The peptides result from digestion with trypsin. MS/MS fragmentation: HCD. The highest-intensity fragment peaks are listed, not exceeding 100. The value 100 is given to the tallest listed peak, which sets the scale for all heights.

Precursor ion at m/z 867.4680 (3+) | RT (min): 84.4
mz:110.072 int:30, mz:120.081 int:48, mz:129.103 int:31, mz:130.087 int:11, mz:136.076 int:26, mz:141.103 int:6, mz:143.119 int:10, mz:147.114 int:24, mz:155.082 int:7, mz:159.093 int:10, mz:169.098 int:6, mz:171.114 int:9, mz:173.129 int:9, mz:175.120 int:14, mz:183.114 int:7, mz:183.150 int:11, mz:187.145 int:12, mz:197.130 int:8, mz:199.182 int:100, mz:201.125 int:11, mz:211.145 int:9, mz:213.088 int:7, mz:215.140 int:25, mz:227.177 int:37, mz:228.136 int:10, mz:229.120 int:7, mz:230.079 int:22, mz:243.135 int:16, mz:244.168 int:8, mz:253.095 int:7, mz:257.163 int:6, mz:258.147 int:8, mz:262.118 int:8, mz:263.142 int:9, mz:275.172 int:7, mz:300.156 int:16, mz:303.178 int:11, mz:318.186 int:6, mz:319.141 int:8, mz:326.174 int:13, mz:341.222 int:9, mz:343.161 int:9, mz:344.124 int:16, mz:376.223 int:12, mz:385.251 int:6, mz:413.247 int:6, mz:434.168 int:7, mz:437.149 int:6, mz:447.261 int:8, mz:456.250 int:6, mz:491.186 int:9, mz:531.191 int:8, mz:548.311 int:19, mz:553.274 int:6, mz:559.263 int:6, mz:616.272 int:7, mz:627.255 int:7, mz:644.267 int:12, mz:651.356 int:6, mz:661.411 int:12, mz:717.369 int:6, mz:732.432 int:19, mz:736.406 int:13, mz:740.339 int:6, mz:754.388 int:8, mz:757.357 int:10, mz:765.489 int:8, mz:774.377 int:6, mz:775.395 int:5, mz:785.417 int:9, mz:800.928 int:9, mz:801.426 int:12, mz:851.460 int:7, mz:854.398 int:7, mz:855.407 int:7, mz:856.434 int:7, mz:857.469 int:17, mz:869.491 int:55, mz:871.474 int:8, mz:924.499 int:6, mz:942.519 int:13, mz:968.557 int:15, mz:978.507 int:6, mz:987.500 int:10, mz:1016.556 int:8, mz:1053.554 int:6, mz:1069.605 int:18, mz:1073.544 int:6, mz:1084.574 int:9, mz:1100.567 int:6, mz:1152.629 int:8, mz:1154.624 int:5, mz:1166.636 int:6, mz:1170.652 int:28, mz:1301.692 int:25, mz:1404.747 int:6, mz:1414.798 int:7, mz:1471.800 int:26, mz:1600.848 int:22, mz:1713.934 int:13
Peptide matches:
- IINDNFGIIEGLMTTVHAITATQK: high, 90%
Theoretical neutral mass: 2599.3680 Da
Intensity explained: 71%
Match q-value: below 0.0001
Observed mass: 2599.382 Da
Residues whose order the peaks leave open: N5-F6, A18-I19
Peak annotations: y1 = 147.11 | y2 = 275.17 | y3 = 376.22 | y4 = 447.26 | y5 = 548.31 | y7 = 732.43 | y8 = 869.49 | y9 = 968.56 | y10 = 1069.61 | y11 = 1170.65 | y12 = 1301.69 | y12++ = 651.36 | y13 = 1414.80 | y14 = 1471.80 | y14++ = 736.41 | y15 = 1600.85 | y15++ = 800.93 | y16 = 1713.93 | y16++ = 857.47 | y18++ = 942.52 | b2 = 227.18 | b3 = 341.22 | b4 = 456.25 | b6 = 717.37 | b7 = 774.38 | y1-H2O = 129.10 | y1-NH3 = 130.09 | y2-H2O = 257.16 | y2-NH3 = 258.15 | y11-H2O = 1152.63 | b5-NH3 = 553.27 | b7-NH3 = 757.36 | b22-H2O++ = 1154.62 | a2 = 199.18 | GI-CO internal = 143.12 | GI internal = 171.11 | TV-CO internal = 173.13 | TV-H2O internal = 183.11 | IT-CO internal = 187.15 | IT-H2O internal = 197.13 | TV internal = 201.13 | IT internal = 215.14 | IN internal = 228.14 | ND internal = 230.08 | IE internal = 243.14 | NF internal = 262.12 | IEG internal = 300.16 | FGI internal = 318.19 | NFG internal = 319.14 | IND internal = 343.16 | NDN internal = 344.12 | DNFG internal = 434.17 | H immonium = 110.07 | F immonium = 120.08 | y15++ isotope = 801.43